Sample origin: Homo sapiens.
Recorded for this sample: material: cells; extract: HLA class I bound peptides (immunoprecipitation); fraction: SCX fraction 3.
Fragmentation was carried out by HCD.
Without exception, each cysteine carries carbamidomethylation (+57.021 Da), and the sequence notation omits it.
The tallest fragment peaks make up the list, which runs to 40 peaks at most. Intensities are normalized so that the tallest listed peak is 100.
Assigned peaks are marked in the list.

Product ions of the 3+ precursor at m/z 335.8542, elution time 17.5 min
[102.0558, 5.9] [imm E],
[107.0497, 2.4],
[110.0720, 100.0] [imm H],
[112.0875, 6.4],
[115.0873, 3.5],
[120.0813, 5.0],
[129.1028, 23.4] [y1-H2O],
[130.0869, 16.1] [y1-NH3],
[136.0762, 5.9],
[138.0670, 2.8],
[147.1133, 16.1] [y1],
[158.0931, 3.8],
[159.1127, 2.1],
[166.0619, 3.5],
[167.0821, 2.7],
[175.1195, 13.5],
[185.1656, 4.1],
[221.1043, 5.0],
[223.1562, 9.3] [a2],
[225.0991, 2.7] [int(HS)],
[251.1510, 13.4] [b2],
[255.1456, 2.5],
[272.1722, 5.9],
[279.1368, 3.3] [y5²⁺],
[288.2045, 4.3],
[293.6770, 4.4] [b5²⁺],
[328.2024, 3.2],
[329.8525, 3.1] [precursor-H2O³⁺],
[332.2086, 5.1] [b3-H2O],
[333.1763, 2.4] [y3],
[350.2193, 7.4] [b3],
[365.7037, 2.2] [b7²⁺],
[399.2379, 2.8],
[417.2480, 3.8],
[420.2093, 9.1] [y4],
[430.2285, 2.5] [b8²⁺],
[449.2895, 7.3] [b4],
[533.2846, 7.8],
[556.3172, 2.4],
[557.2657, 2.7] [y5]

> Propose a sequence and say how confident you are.
HLVVHSGEK
Chance of being right: 99%